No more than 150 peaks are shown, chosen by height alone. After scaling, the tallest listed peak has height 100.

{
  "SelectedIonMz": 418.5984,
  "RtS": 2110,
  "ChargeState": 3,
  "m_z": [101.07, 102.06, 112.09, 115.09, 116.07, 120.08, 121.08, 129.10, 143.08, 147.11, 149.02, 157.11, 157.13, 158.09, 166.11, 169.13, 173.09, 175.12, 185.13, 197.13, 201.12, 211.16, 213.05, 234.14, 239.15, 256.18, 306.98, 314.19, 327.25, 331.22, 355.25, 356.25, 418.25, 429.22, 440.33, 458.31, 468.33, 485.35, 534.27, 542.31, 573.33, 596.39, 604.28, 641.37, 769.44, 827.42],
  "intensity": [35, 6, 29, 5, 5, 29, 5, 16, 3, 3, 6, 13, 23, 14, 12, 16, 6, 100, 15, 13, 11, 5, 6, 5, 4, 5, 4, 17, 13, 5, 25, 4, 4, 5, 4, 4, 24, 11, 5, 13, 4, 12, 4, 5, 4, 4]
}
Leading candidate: RVVLQVLDRR (0.99)
Modifications: none
Molecular formula: C54H100N20O14
Share of listed intensity explained: 66%
Bond coverage: 6 of 9
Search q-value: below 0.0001
Residues the ladder does not order: R1-V2, V6-D8
Ion assignments:
imm(Q) 101.07
imm(R-NH3) 112.09
b2-NH3++ 120.08
y1-H2O+ 157.11
y1-NH3+ 158.09
y2++ 166.11
y1+ 175.12
b2-NH3+ 239.15
b2+ 256.18
y2-NH3+ 314.19
a3+ 327.25
y2+ 331.22
b3+ 355.25
b3+ 13C 356.25
y3-NH3+ 429.22
a4+ 440.33
b4+ 468.33
y4-NH3+ 542.31
b5+ 596.39
y5-NH3+ 641.37
y6-NH3+ 769.44

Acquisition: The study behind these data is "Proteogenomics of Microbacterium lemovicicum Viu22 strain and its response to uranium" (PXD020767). Source organism: Microbacterium sp. LEw-1055. Conditions of this sample: strain: Viu22. Cleaved with trypsin. Spectra were acquired on Q Exactive HF.